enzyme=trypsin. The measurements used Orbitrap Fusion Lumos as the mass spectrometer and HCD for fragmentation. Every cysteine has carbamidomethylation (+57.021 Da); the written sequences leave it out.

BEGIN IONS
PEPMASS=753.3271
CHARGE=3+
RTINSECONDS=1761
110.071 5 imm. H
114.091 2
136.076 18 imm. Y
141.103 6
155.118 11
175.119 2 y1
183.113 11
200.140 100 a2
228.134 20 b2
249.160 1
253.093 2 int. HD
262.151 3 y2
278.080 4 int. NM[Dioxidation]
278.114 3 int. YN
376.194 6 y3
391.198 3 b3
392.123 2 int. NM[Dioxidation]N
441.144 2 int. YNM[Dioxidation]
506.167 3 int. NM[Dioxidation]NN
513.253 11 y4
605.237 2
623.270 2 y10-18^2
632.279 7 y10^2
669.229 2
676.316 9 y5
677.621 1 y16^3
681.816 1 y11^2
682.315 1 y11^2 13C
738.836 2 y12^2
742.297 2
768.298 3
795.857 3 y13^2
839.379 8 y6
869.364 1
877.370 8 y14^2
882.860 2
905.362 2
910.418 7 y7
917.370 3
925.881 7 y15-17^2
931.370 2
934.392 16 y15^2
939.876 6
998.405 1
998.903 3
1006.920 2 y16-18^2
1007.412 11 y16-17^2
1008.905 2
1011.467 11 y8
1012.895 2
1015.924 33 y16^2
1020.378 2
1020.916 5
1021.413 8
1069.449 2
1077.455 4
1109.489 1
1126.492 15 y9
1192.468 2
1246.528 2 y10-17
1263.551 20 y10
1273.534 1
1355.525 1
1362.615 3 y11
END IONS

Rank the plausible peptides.
NIYNM[Dioxidation]NNVHDTAYYHNSR (confidence 90%)